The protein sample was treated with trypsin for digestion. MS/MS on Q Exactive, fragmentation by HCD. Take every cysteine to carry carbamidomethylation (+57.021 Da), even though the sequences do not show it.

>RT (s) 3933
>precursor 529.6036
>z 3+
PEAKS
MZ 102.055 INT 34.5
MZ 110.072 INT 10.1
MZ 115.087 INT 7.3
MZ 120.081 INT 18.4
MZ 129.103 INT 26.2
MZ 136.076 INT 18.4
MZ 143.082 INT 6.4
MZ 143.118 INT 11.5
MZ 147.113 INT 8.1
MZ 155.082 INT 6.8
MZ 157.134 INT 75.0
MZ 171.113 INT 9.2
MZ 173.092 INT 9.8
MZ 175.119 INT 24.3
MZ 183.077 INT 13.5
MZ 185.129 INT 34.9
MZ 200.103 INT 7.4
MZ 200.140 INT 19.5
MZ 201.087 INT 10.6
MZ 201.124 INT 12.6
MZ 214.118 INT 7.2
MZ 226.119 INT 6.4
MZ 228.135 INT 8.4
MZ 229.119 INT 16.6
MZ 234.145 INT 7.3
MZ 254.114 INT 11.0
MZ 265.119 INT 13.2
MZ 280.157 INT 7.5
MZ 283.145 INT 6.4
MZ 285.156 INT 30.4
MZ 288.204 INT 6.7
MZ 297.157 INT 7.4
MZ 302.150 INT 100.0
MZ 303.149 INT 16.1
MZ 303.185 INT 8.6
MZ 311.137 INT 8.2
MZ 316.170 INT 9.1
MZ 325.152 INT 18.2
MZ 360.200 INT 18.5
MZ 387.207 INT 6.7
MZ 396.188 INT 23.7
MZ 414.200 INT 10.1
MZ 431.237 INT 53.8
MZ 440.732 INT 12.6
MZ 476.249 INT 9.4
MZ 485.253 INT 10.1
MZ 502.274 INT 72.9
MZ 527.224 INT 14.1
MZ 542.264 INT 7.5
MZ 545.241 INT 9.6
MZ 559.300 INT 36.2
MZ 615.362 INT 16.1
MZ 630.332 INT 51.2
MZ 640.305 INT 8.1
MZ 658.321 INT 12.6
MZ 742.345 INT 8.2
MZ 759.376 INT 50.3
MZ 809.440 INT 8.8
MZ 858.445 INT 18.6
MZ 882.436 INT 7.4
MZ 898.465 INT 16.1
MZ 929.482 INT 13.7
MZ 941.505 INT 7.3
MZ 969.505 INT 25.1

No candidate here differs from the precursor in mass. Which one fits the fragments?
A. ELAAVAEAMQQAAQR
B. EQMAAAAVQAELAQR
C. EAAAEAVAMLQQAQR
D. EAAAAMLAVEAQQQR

Answer: D (EAAAAMLAVEAQQQR).

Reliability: 99%
Fragment annotation: 175.119 y1, 431.237 y3, 559.300 y4, 630.332 y5, 759.376 y6, 858.445 y7, 929.482 y8, 201.087 b2, 414.200 b5, 545.241 b6, 658.321 b7, 542.264 y4-17, 742.345 y6-17, 183.077 b2-18, 254.114 b3-18, 325.152 b4-18, 396.188 b5-18, 527.224 b6-18, 102.055 a1, 173.092 a2, 214.118 internal-AAA, 285.156 internal-AAAA, 316.170 internal-AML, 387.207 internal-AAML
Further peaks fit a co-eluting peptide: QLRLEEEAIAAANR, charge 3, m/z 528.62; its peaks: 360.200 y3, 502.274 y5, 615.362 y6, 898.465 b7, 969.505 b8